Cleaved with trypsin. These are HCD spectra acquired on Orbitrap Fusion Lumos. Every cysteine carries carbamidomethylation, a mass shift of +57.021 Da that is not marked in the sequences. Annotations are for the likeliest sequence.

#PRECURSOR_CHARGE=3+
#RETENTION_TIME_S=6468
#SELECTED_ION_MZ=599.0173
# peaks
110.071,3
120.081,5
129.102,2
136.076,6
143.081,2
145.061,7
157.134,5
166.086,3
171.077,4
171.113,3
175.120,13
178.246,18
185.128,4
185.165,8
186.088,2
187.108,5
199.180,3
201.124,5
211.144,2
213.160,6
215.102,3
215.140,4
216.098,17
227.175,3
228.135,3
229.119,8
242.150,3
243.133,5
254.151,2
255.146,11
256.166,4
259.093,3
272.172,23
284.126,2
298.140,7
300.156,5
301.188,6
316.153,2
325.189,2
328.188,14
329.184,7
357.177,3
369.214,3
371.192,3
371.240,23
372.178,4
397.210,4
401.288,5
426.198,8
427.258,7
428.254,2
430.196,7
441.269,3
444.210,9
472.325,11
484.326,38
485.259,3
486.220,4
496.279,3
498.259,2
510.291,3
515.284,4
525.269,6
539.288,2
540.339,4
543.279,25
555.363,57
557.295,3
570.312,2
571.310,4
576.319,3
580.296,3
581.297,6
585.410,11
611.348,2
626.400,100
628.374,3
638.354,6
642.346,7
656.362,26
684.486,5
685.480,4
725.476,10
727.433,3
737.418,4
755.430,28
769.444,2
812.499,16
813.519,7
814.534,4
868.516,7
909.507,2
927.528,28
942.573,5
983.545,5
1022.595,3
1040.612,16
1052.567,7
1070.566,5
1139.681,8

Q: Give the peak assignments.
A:
y(6) 626.400
y(5) 555.363
y(4) 484.326
y(9) 927.528
b(8) 755.430
b(7) 656.362
b(6) 543.279
y(3) 371.240
y(2) 272.172
b(3) 216.098
y(10) 1040.612
y(8) 812.499
int. IDV 328.188
y(1) 175.120
y(2)-NH3 255.146
y(7) 725.476
b(5) 444.210
int. VI-CO 185.165
int. ID 229.119
b(5)-H2O 426.198
y(11) 1139.681
int. DVIV 427.258
b(4) 329.184
b(2) 145.061
int. IDS-H2O 298.140
b(11)-H2O 1052.567
b(9) 868.516
b(6)-H2O 525.269
a(4) 301.188
int. VI 213.160
b(7)-H2O 638.354
b(11) 1070.566
int. ID-CO 201.124
b(10) 983.545
int. AI-CO 157.134
int. SV 187.108
int. AID 300.156
int. AAL 256.166
int. AI 185.128
a(6) 515.284
b(8)-H2O 737.418
int. GAID 357.177
int. DV 215.102
int. IDVI 441.269
y(10)-H2O 1022.595
int. VA 171.113
int. GAI 242.150
a(8) 727.433
int. AA 143.081
int. IDS 316.153

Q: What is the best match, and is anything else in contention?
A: SGAIDVIVIDSVAALVPR
Probability correct: 99%

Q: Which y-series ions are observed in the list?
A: y1, y2, y3, y4, y5, y6, y7, y8, y9, y10 and y11.

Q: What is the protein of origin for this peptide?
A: Protein RecA (recA, Q2RJJ6), residues 139 to 156 (shared; other genes: 1).

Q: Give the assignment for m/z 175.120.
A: m/z 175.120 = y(1); the last residue (R), charge 1+.

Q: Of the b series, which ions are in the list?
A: b2, b3, b4, b5, b6, b7, b8, b9, b10 and b11.